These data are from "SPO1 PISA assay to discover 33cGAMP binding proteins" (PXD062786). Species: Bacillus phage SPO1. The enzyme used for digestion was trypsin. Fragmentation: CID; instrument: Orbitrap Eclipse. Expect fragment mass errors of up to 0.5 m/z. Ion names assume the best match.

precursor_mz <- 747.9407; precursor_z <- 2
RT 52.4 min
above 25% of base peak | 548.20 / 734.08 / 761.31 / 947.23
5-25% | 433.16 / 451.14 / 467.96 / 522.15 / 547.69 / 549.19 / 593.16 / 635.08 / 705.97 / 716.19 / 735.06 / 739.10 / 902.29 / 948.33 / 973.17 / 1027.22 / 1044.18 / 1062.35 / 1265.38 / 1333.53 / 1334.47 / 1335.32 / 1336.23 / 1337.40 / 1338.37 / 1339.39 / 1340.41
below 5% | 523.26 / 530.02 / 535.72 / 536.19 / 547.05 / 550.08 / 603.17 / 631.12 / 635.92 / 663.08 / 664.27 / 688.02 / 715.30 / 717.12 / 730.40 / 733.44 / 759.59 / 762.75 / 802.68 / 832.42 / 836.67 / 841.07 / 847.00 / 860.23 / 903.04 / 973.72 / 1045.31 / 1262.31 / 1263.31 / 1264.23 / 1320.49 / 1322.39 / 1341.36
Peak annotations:
b1 or y1-H2O: 433.16
y1: 451.14
y2: 522.15
y2 isotope: 523.26
b2-H2O: 530.02
b2: 548.20
b2 isotope: 549.19
y3: 593.16
b3: 635.08
b3 isotope: 635.92
y4: 664.27
b4-H2O: 716.19
b4: 734.08
b4 isotope: 735.06
y5: 761.31
y6: 860.23
b6: 902.29
y7: 947.23
y7 isotope: 948.33
b7: 973.17
b8-NH3: 1027.22
b8: 1044.18
y8: 1062.35
Suggested sequence: (tmtpro)-QDSVPAAAK(tmtpro)
Probability correct: 99%
PTMs: a TMTpro tag on the N-terminus and a TMTpro tag on K9; Chemical formula: C53[13C]14H113N13[15N]4O20; Theoretical neutral mass: 1493.8699 Da; Cleavages seen: 8 of 8; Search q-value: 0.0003; Measured neutral mass: 1493.867 Da; Residues the ladder does not order: none